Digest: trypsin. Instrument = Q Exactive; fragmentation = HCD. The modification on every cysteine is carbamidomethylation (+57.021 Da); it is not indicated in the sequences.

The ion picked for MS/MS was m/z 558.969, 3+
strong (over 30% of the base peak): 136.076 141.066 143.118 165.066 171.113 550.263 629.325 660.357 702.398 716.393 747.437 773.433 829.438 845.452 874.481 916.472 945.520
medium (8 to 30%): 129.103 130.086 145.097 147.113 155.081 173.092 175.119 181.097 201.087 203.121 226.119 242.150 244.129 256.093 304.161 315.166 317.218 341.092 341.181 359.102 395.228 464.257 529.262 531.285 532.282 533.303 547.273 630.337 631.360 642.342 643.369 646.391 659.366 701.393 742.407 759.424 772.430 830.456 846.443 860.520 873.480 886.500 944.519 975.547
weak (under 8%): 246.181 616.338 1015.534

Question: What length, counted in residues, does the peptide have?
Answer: It has 16 residues.

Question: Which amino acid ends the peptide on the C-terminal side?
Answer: K = lysine.

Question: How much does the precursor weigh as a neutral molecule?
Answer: Computed: 1673.885 Da. Method: (m/z − 1.00728) × 3.

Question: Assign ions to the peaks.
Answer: y1 +K = 147.113, y2 +V = 246.181, y3 +A = 317.218, y6 +NEV = 659.366, y7 +G = 716.393, y9 +AE = 916.472, y10 +V = 1015.534, b2 +KD = 244.129, b3^2 +T = 173.092, b5 +TT = 547.273, b6 +I = 660.357, b7 +V = 759.424, b8 +A = 830.456, y1-18 = 129.103, y1-17 = 130.086, b2-18 = 226.119, b5-18 = 529.262, b6-18 = 642.342

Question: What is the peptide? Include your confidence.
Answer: KDTTTIVAEGNEVAVK
Reliability: 0.99

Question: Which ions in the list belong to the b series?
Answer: b2, b3, b5, b6, b7 and b8.

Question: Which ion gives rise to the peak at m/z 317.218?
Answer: The ion observed at m/z 317.218 is y3. It represents the last 3 residues (AVK), charge 1+.